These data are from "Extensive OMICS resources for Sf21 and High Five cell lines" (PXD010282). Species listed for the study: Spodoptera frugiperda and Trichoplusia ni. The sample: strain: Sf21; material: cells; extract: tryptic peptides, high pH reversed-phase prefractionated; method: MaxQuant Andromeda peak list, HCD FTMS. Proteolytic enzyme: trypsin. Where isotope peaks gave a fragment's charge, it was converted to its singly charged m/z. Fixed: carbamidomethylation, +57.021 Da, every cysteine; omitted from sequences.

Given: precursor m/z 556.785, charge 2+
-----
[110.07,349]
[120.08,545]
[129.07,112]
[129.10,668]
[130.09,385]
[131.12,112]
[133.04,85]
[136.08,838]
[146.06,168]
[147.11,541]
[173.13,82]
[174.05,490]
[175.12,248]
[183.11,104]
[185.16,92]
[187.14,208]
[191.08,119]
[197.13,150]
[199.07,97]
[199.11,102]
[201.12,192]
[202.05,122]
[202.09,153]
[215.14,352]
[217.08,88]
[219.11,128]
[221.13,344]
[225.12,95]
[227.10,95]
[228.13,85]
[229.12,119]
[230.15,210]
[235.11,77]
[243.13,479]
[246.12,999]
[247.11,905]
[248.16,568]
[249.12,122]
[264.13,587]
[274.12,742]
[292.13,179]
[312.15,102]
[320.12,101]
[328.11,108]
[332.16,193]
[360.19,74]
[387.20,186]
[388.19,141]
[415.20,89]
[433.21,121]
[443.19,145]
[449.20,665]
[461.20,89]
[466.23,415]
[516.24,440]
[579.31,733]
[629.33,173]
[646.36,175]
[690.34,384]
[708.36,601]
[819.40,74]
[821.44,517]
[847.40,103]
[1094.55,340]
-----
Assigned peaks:
mz,ion
147.11,y1
248.16,y2
466.23,y3
579.31,y4
708.36,y5
821.44,y6
292.13,b2
129.10,y1-H2O
130.09,y1-NH3
230.15,y2-H2O
449.20,y3-NH3
690.34,y5-H2O
274.12,b2-H2O
387.20,b3-H2O
388.19,b3-NH3
516.24,b4-H2O
629.33,b5-H2O
847.40,b6-H2O
264.13,a2
215.14,internal-LE-CO
225.12,internal-LE-H2O
243.13,internal-LE
320.12,internal-W[Dioxidation]T
332.16,internal-LW[Dioxidation]
415.20,internal-LW[Dioxidation]T-H2O
433.21,internal-LW[Dioxidation]T
443.19,internal-ELW[Dioxidation]-H2O
461.20,internal-ELW[Dioxidation]
136.08,immonium Y
Peptide: QYLELW[Dioxidation]TK (fairly high, 90%)
Mods: dioxidation on W6 | Formula: C52H77N11O16 | Theoretical neutral mass: 1111.5550 Da | Intensity explained: 59% | Cleavages seen: 6 of 7 | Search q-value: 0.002 | Order taken from the database: Q1-Y2